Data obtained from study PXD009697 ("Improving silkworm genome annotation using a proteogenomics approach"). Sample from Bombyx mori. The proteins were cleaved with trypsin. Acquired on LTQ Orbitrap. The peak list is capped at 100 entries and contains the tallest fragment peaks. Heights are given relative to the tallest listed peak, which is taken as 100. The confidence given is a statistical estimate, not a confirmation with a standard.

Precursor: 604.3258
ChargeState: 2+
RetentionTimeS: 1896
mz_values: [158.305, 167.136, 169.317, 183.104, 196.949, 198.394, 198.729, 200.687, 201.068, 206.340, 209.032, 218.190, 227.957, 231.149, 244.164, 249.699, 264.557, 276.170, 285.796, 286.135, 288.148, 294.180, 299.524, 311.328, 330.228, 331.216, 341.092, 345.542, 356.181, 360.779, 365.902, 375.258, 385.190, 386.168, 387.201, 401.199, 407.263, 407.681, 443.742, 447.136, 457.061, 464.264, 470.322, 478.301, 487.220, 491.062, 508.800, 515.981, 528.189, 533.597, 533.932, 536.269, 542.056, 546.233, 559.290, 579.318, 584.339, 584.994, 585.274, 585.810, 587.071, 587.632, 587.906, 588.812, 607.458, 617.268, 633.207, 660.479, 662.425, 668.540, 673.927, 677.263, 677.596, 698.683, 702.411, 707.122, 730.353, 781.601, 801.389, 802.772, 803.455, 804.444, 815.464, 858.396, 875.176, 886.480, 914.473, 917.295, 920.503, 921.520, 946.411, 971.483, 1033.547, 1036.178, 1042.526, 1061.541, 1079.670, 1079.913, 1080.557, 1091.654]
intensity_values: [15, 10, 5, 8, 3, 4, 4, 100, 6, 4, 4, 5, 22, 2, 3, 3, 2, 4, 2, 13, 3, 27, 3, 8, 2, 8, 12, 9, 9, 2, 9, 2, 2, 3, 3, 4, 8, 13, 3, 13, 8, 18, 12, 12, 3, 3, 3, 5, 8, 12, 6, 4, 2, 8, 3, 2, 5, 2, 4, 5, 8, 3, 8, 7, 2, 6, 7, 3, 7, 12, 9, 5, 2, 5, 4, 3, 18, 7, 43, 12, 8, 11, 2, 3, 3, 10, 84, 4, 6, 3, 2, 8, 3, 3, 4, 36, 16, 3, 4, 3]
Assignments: 914.473 b8, 801.389 b7, 1061.541 b9, 294.180 y2, 730.353 b6, 478.301 y4, 886.480 a8, 407.263 y3, 546.233 b4, 662.425 y6, 920.503 y8, 617.268 b5, 276.170 y2-18, 401.199 b7^2, 1033.547 a9, 288.148 b2
ID: MREEAIALFK (firm)
Modifications: none
Calculated monoisotopic mass: 1206.6431 Da
Mass error: -5.0 ppm
Share of listed intensity explained: 32%
Cleavages seen: 7 of 9
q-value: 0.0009
Precursor neutral mass: 1206.637 Da
Order taken from the database: M1-R2